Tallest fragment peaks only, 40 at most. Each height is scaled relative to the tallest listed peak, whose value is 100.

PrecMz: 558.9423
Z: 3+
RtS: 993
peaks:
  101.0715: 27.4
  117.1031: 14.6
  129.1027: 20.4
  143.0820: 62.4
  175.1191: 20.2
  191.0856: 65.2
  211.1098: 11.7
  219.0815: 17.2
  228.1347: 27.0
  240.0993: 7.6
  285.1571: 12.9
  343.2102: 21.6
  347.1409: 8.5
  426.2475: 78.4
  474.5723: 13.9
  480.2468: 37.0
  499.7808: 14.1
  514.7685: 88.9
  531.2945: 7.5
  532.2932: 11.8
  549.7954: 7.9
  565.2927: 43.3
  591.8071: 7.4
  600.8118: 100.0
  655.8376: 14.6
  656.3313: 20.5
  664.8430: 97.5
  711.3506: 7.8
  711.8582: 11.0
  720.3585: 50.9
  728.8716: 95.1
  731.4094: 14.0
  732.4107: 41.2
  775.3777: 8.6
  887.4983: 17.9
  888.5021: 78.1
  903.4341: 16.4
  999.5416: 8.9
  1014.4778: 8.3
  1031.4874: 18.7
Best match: SMQQATPSRFDGPPR, probability 99%
Modifications: none; Elemental formula: C70H111N23O23S; Mass error: +6.4 ppm; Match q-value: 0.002; Termini: one end was not made by the enzyme; Residues whose order the peaks leave open: S1-M2, P7-D11, G12-P14
Explained peaks:
- y11^2+, 600.81
- y12^2+, 664.84
- y13^2+, 728.87
- y9^2+, 514.77
- y4, 426.25
- a2, 191.09
- y13-NH3^2+, 720.36
- y10^2+, 565.29
- immonium Q, 101.07
- y12-NH3^2+, 656.33
- y1, 175.12
- b2, 219.08
- y12-H2O^2+, 655.84
- b3, 347.14
- y11-H2O^2+, 591.81

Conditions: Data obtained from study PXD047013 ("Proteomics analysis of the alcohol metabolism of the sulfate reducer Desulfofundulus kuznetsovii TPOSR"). Taxonomy: Desulfofundulus sp. TPOSR. Conditions of this sample: strain: TPOSR (DSM 110707); genome: GCF_011393055.1; material: cells; treatment: lactate (20 mM) as electron donor; time: mid-exponential phase. Peptides were generated by digestion with trypsin. Which instrument and fragmentation? Orbitrap Exploris 480 and HCD.